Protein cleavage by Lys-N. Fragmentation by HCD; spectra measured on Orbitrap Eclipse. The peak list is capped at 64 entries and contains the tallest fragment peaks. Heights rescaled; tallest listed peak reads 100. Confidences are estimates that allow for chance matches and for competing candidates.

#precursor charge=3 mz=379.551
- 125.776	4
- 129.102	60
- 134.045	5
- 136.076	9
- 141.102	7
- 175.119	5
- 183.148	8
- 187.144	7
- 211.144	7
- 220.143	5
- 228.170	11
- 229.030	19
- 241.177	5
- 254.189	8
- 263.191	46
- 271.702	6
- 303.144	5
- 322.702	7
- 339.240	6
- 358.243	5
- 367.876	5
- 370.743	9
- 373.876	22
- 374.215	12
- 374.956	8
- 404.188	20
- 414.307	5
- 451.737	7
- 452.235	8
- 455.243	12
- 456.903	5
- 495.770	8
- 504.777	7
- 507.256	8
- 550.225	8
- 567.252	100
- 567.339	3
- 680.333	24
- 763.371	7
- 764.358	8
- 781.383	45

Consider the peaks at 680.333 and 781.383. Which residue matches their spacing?
A gap of 101.050 fits threonine (T), residue mass 101.048.

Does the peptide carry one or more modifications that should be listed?
None.

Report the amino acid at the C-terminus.
D = aspartate.

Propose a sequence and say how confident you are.
KVKTIYRND
Est. probability: 0.99

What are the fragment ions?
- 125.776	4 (none)
- 129.102	60 (none)
- 134.045	5 (y_1)
- 136.076	9 (Imm-Y)
- 141.102	7 (none)
- 175.119	5 (none)
- 183.148	8 (none)
- 187.144	7 (none)
- 211.144	7 (b_2-NH3)
- 220.143	5 (none)
- 228.170	11 (b_2)
- 229.030	19 (none)
- 241.177	5 (none)
- 254.189	8 (none)
- 263.191	46 (none)
- 271.702	6 (none)
- 303.144	5 (none)
- 322.702	7 (none)
- 339.240	6 (b_3-NH3)
- 358.243	5 (none)
- 367.876	5 (none)
- 370.743	9 (none)
- 373.876	22 (precursor-NH3 3+)
- 374.215	12 (none)
- 374.956	8 (none)
- 404.188	20 (y_3)
- 414.307	5 (none)
- 451.737	7 (none)
- 452.235	8 (none)
- 455.243	12 (y_7 2+)
- 456.903	5 (none)
- 495.770	8 (y_8-H2O 2+)
- 504.777	7 (y_8 2+)
- 507.256	8 (none)
- 550.225	8 (y_4-NH3)
- 567.252	100 (y_4)
- 567.339	3 (none)
- 680.333	24 (y_5)
- 763.371	7 (y_6-H2O)
- 764.358	8 (y_6-NH3)
- 781.383	45 (y_6)

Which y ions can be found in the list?
y1, y3, y4, y5, y6, y7 and y8.

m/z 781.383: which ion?
Assignment for m/z 781.383: y_6, i.e. the last 6 residues (TIYRND), charge 1+.

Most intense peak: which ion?
The peak at m/z 567.252 belongs to y_4, i.e. the last 4 residues (YRND), charge 1+.

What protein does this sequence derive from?
Ras-related protein Rab-3A (RAB3A, P20336), residues 60 to 68.